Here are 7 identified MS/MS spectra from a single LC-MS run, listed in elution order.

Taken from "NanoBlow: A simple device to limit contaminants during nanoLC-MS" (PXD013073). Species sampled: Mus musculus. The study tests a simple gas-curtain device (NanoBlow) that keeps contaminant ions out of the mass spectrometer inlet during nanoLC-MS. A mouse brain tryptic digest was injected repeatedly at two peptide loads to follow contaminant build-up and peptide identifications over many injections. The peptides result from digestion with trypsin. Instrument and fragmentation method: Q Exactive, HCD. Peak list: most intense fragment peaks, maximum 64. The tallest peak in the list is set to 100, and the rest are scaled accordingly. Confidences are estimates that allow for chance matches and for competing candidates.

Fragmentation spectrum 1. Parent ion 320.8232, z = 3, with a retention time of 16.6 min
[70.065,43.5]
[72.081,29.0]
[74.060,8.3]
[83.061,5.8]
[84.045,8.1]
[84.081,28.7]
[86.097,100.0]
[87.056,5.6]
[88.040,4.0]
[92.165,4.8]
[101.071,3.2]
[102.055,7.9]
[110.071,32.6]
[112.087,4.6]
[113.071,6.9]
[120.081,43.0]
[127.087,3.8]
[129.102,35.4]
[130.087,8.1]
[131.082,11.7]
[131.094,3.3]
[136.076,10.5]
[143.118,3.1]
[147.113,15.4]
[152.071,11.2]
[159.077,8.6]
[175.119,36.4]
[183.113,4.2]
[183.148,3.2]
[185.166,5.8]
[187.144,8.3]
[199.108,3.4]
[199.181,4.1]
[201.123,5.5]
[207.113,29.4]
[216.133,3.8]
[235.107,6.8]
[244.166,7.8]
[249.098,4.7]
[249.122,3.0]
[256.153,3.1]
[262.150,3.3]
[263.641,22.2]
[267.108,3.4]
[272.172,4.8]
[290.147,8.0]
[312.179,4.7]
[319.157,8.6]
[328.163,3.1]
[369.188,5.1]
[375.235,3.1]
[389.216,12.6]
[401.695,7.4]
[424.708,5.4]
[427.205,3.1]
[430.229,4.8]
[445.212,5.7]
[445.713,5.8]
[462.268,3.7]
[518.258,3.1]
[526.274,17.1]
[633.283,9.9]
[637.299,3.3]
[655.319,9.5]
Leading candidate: ASFEHVDR
Match confidence: 0.99
Identified fragments: F immonium 120.081 | y1 175.119 | H immonium 110.071 | V immonium 72.081 | y4^2 263.641 | y4 526.274 | y3 389.216 | a2 131.082 | y5 655.319 | b2 159.077 | y5-H2O^2 319.157 | E-H2O immonium 84.045 | y2 290.147 | E immonium 102.055 | y6^2 401.695 | y7^2+i 445.713 | y7^2 445.212 | R-NH3 immonium 112.087 | D immonium 88.040 | y5^2 328.163

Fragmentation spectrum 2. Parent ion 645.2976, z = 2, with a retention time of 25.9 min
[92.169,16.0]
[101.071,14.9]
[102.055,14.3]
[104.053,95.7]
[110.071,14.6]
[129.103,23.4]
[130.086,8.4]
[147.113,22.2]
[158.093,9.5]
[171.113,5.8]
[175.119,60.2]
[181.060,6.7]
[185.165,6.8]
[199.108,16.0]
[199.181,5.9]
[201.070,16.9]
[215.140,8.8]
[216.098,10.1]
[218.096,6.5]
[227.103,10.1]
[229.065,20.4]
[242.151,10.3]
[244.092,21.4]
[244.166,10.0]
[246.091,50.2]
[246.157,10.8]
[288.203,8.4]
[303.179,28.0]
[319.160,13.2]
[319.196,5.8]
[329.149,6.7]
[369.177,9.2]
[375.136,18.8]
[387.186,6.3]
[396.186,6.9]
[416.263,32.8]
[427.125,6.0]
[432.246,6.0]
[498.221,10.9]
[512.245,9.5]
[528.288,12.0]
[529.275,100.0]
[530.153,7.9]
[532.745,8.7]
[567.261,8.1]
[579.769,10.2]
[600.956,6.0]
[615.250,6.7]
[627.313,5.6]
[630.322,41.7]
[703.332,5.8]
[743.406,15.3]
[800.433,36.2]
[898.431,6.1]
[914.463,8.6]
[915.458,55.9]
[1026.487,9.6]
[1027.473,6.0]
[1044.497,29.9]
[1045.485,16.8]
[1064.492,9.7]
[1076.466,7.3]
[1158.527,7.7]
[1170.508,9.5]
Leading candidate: MNEDGLTPEQR
Match confidence: 0.99
Identified fragments: y4 529.275 | M immonium 104.053 | y1 175.119 | y8 915.458 | b2 246.091 | y5 630.322 | y7 800.433 | y9 1044.497 | y2 303.179 | int NE 244.092 | b2-NH3 229.065 | b3 375.136 | int TP 199.108 | y6 743.406 | Q immonium 101.071 | E immonium 102.055 | y10^2 579.769 | int NE-CO 216.098 | int PE 227.103 | y9-H2O 1026.487 | y4-NH3 512.245 | y1-NH3 158.093 | int LT 215.140 | b5-NH3 530.153 | y10 1158.527 | a2 218.096 | int DGLT 387.186 | y8-NH3 898.431 | y9-NH3 1027.473 | int GL 171.113

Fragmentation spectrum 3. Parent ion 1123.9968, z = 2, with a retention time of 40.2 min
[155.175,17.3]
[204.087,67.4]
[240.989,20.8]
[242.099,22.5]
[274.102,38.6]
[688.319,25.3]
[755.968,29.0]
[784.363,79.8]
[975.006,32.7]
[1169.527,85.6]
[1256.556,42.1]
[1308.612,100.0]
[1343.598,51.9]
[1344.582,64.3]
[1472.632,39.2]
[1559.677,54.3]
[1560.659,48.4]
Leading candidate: SADVDSLSESSPNSSPGPC(cam)PEK
Match confidence: 0.90
Identified fragments: y11 1169.527 | y7 784.363 | y15 1559.677 | y13 1343.598 | b16 1560.659 | y12 1256.556 | y14 1472.632 | b3 274.102 | b7 688.319

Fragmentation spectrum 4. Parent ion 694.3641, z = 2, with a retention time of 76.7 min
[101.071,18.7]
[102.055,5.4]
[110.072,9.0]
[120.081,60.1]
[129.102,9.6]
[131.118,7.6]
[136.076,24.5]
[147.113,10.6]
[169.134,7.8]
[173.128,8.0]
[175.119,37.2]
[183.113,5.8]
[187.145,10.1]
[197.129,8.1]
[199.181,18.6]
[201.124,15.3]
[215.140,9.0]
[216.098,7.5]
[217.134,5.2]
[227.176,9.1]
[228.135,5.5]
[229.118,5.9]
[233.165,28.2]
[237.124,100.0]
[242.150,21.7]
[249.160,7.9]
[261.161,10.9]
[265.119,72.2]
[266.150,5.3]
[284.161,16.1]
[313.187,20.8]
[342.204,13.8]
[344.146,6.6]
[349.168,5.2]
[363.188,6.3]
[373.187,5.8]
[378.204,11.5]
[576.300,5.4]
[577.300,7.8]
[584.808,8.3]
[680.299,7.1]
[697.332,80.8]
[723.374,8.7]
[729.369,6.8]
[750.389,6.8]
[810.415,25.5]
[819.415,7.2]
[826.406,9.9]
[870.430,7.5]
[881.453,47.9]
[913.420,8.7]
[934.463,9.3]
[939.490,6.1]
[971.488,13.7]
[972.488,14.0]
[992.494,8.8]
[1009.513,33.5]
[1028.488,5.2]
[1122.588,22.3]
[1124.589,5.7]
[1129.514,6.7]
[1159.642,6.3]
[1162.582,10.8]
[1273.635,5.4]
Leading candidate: TYLQALPYFDR selected as M+1
Match confidence: 0.90
Identified fragments: a2 237.124 | y5 697.332 | b2 265.119 | F immonium 120.081 | y7 881.453 | y1 175.119 | y8 1009.513 | y6 810.415 | Y immonium 136.076 | y9 1122.588 | int LQ 242.150 | int LQA 313.187 | Q immonium 101.071 | b3 378.204 | y8-NH3 992.494 | b5 577.300 | y5-NH3 680.299 | y5^2 349.168

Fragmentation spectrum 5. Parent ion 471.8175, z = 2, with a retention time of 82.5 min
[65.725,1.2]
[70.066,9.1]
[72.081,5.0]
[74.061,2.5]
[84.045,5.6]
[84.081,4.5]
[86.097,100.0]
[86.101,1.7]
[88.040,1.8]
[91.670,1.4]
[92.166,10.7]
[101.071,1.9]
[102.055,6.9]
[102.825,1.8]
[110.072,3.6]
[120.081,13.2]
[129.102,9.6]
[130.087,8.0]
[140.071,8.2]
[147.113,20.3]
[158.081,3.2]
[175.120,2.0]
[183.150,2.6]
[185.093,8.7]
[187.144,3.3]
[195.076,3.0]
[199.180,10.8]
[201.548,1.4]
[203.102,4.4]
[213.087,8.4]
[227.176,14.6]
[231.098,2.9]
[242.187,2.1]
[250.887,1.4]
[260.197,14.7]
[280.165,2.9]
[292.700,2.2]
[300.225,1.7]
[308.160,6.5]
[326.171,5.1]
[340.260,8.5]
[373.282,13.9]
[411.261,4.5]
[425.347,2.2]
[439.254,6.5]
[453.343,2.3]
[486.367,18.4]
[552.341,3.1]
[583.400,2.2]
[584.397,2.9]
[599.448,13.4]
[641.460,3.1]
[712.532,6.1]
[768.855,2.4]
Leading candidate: ETLLLLLK
Match confidence: 0.95
Identified fragments: L/I immonium 86.097 | y1 147.113 | y4 486.367 | y2 260.197 | int LL 227.176 | y3 373.282 | y5 599.448 | int LL-CO 199.180 | y1-H2O 129.102 | int LLL 340.260 | b2-H2O 213.087 | y1-NH3 130.087 | a1 102.055 | b4-H2O 439.254 | y6 712.532 | E-H2O immonium 84.045 | b3-H2O 326.171 | K-NH3 immonium 84.081 | a2 203.102 | b5-H2O 552.341 | b2 231.098 | T immonium 74.061 | int LLLL 453.343 | y2-H2O 242.187 | y5^2 300.225

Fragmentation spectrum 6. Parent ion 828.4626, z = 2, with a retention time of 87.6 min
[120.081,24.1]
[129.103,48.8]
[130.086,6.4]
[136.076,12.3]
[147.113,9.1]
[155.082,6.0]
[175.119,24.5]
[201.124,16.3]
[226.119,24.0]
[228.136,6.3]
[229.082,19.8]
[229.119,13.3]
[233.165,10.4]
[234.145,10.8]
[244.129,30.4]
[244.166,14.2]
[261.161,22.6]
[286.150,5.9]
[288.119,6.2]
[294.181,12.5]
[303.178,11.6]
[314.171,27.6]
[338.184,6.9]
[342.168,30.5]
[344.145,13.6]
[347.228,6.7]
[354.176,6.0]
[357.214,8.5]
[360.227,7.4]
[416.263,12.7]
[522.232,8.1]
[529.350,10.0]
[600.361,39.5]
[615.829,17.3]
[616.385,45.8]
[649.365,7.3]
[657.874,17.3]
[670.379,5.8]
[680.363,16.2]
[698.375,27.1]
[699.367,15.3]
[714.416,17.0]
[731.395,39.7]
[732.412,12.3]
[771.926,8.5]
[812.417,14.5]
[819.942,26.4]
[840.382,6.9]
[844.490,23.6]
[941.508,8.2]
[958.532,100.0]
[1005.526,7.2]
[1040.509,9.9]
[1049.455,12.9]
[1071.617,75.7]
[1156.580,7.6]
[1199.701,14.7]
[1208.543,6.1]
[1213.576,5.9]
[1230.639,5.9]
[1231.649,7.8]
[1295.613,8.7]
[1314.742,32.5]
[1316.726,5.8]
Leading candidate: (ac)-ADIDKLNIDSIIQR
Match confidence: 0.99
Identified fragments: y8 958.532 | y9 1071.617 | y5 616.385 | y10^2 600.361 | y11 1314.742 | b3 342.168 | int DK 244.129 | a3 314.171 | b6 698.375 | prec-NH3^2 819.942 | y1 175.119 | y7 844.490 | b2 229.082 | y11^2 657.874 | y12^2 714.416 | int SI 201.124 | b6-H2O 680.363 | y10 1199.701 | b7 812.417 | int DID 344.145 | int DI 229.119 | y3 416.263 | y2 303.178 | y4 529.350 | y13^2 771.926 | int IDK 357.214 | y8-NH3 941.508 | y11-NH3^2 649.365 | int LN 228.136 | y2-NH3 286.150 | a6 670.379

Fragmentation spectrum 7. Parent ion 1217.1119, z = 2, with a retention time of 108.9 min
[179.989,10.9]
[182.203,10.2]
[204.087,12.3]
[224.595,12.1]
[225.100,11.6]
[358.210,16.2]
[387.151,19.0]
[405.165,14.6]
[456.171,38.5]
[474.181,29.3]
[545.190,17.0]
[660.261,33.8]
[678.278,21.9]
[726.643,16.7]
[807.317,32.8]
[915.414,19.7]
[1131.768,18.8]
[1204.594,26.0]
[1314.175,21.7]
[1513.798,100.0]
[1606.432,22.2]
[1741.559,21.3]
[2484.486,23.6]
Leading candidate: (ac)-SSSTSWELPLVAVC(cam)QVTSTPNK
Match confidence: 0.90
Identified fragments: y14 1513.798 | b6-H2O 660.261 | b7 807.317 | b5-H2O 474.181 | y11 1204.594 | b6 678.278 | b4-H2O 387.151 | y3 358.210 | b4 405.165